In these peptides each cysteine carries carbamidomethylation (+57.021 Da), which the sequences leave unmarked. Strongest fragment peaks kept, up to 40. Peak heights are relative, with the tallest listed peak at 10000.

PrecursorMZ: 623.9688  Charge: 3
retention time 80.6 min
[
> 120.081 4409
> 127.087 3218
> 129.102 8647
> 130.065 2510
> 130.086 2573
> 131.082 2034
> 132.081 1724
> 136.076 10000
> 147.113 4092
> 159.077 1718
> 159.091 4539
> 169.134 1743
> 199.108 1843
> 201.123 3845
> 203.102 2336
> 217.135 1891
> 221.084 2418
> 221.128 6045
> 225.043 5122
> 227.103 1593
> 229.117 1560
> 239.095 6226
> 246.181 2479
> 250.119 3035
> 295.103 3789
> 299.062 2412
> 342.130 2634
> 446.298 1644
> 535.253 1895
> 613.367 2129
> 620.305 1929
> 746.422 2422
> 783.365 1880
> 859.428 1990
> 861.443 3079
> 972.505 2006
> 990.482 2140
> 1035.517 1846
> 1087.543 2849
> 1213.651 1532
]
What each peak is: y1 +K = 147.113, y2 +V = 246.181, y4 +SI = 446.298, y6 +WN = 746.422, y7 +D = 861.443, y8 +E = 990.482, y9 +P = 1087.543, b5 = 620.305, b6 +Y = 783.365, y1-H2O = 129.102, y1-NH3 = 130.086, a2 = 221.128, int PE-CO = 199.108, int SI = 201.123, int PE = 227.103, int PED = 342.130, int KENY = 535.253, Imm-F = 120.081, Imm-Y = 136.076, Imm-W = 159.091
Call: TFKENYPEDWNSIVK, 0.90
PTMs: none
Chemical formula: C86H124N20O27
Monoisotopic mass: 1868.8945 Da
Error: -5.3 ppm
Share of listed intensity explained: 58%
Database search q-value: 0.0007

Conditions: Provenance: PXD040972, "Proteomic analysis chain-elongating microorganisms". Sample details: organism: Clostridium kluyveri-dominated enrichment culture; material: cell pellet; medium: mineral medium. Digestion was done with trypsin. Data were collected with HCD fragmentation on Q Exactive.